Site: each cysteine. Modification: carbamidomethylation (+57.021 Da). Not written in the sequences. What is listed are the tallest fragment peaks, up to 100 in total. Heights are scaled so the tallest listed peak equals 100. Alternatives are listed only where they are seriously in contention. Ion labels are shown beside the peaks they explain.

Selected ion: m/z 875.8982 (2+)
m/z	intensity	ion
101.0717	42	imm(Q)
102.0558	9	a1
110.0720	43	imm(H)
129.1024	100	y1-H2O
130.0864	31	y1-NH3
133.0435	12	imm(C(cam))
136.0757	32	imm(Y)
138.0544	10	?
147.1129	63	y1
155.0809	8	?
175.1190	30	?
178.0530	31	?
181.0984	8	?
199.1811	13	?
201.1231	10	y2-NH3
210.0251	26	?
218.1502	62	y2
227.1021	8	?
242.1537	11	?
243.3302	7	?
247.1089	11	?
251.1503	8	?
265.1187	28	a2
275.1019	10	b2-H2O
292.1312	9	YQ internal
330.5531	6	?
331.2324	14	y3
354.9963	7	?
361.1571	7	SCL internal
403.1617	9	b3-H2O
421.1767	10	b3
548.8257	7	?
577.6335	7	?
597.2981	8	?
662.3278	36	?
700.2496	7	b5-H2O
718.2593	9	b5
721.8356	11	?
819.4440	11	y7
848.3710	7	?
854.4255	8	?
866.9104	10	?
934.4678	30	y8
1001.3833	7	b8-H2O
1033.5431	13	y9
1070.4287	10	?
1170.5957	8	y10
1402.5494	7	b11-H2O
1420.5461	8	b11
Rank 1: EYQCHVDSCLQLAK
Confidence in the match: high, 99%
PTMs: only the fixed ones
Molecular formula: C73H115N21O25S2
Calculated monoisotopic mass: 1749.7814 Da
Precursor error: +0.2 ppm
Explained intensity: 67%
From protein: BRCA1-A complex subunit RAP80 (UIMC1, Q96RL1)
Position in protein: 574-587
Taxon: Homo sapiens
Precursor neutral mass: 1749.782 Da
Order not shown by the fragments: E1-Q3, S8-Q11

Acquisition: Taxonomy: Homo sapiens. Conditions of this sample: material: colon tissue; method: LC-MS/MS, Q Exactive HF. The peptides come from proteins digested with trypsin. Peptides were fragmented with HCD.